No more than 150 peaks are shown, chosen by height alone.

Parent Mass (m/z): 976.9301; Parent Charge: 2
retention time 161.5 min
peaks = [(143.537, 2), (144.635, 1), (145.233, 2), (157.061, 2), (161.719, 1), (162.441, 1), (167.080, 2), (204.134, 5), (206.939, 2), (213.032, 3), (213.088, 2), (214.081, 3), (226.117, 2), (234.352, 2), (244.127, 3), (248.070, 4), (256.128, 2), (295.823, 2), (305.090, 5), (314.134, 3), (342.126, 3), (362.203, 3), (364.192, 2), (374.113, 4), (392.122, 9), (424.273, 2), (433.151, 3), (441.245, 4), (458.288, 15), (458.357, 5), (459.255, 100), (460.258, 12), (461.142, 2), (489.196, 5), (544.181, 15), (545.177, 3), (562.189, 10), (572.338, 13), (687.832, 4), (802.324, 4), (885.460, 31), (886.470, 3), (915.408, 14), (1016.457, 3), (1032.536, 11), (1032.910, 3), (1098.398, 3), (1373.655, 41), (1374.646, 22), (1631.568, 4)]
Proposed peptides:
* SC(cam)GSSTPDEFPTDIPGTKG (firm, 99%)
Elemental formula: C81H125N21O33S
Calculated mass: 1951.8469 Da
Mass error: -0.7 ppm
Matched intensity: 68%
Backbone bonds with an ion: 10 of 18
Source protein: Eukaryotic translation initiation factor 2 subunit 3 (EIF2S3, P41091)
Neutral mass: 1951.846 Da
Residues the ladder does not order: S1-C2, S5-T6, P7-E9, P11-D13, G16-T17, K18-G19
Fragment ions:
y2	204.134
y4	362.203
y5	459.255
y6	572.338
y9	885.460
y10	1032.536
y13	1373.655
b2	248.070
b3	305.090
b4	392.122
y5-H2O	441.245
b4-H2O	374.113
b5-H2O	461.142
b6-H2O	562.189
int. PD	213.088
int. PGT	256.128
int. TPD	314.134
int. PDE	342.126
int. PDEF	489.196
y5 M+1	460.258
y9 M+1	886.470

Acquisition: The analysed material came from Homo sapiens. The sample: strain: U2OS; material: whole cell lysate; method: SILAC (light vs heavy arginine), Q Exactive Top10 DDA. The experiment used HCD for fragmentation.